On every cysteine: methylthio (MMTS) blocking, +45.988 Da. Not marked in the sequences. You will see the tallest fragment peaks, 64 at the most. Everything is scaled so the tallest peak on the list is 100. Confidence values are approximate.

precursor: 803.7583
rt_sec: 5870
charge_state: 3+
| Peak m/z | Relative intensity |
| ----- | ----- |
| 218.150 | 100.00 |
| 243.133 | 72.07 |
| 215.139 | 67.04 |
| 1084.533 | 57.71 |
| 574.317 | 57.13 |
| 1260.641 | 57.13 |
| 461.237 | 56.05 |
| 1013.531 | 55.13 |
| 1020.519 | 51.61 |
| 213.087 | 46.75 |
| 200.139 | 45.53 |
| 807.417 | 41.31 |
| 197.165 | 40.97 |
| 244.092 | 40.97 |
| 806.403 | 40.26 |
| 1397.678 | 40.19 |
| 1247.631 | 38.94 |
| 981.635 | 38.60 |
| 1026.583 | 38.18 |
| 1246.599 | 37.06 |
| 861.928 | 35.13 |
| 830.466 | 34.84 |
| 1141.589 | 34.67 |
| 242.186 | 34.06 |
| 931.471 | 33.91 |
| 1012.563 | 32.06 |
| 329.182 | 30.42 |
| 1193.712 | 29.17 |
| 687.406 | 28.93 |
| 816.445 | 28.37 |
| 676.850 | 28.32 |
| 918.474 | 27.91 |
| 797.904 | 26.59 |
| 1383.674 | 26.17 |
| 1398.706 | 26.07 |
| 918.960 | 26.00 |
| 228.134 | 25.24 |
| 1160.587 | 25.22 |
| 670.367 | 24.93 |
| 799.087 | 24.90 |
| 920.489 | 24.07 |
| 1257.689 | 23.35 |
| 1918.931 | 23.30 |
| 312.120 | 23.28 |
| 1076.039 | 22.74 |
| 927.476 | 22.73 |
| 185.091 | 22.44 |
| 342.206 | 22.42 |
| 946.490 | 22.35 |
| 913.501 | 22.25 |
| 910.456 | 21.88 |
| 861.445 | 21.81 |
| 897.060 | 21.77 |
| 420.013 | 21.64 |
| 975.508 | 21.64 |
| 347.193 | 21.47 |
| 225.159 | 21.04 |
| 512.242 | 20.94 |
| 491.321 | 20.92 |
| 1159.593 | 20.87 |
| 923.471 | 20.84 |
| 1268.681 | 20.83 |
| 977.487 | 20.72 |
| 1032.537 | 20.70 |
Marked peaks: nothing assigned
Possible peptides: unidentified

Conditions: The sample is from Diaphorina citri. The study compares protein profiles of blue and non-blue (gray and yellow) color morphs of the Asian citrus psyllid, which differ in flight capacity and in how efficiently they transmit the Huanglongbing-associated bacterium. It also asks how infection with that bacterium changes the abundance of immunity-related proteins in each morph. Cleaved with trypsin. Recorded on Q Exactive.